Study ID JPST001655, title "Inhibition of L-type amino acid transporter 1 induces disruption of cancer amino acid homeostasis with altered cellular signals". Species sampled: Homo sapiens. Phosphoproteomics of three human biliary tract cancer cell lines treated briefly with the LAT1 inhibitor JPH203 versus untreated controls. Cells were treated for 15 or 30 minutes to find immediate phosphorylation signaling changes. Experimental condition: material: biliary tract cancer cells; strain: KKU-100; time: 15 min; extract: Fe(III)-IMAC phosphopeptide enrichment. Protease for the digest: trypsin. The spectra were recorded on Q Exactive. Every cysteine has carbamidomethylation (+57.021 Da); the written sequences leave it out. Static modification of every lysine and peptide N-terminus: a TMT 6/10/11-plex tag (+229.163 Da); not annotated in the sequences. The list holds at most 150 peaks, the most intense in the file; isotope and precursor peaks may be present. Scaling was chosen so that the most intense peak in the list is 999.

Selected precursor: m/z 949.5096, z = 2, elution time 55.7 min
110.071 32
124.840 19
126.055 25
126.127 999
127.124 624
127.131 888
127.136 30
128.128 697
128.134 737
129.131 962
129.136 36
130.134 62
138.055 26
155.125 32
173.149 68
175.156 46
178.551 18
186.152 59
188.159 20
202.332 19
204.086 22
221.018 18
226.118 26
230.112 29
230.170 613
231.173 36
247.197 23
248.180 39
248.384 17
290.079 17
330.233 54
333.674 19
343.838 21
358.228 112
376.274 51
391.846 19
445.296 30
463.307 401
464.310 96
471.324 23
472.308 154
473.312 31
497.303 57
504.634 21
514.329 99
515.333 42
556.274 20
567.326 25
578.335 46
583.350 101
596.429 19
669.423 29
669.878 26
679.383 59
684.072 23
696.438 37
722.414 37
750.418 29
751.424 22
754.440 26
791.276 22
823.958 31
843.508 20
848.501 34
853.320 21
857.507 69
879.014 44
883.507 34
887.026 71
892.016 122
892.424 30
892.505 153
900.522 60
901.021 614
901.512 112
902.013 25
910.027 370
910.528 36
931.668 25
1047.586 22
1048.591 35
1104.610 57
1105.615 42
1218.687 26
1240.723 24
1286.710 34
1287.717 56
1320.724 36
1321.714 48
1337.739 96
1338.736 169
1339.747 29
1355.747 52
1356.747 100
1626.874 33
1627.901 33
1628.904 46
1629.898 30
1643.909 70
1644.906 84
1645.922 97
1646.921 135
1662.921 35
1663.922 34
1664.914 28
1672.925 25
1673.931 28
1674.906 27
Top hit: QRS[+79.9663]LGPSLATDKS
Confidence in the match: 0.98
Competing matches: nothing close
PTMs: phosphorylation on S3 | Calculated monoisotopic mass: 1897.0076 Da | Explained intensity: 63% | Backbone bonds with an ion: 8 of 12 | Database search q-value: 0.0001 | Taxon: Homo sapiens | Order not shown by the fragments: S3-L4, P6-L8, K12-S13
Matched peaks:
reporter 126.127
reporter 127.124
reporter 127.131
reporter 127.136
reporter 128.128
reporter 128.134
reporter 129.131
reporter 129.136
reporter 130.134
cleaved tag 230.170
cleaved tag iso1 231.173
a1 330.233
b1 358.228
y2-H2O 445.296
y2 463.307
y2 iso1 464.310
b2-NH3 497.303
b2 514.329
b2 iso1 515.333
y3 578.335
b3-H3PO4 583.350
y4 679.383
b4-H3PO4 696.438
y5 750.418
y5 iso1 751.424
precursor-H3PO4 2+ 900.522
y8 1047.586
y9 1104.610
y9 iso1 1105.615
y11-H3PO4 1286.710
b11-H3PO4 1337.739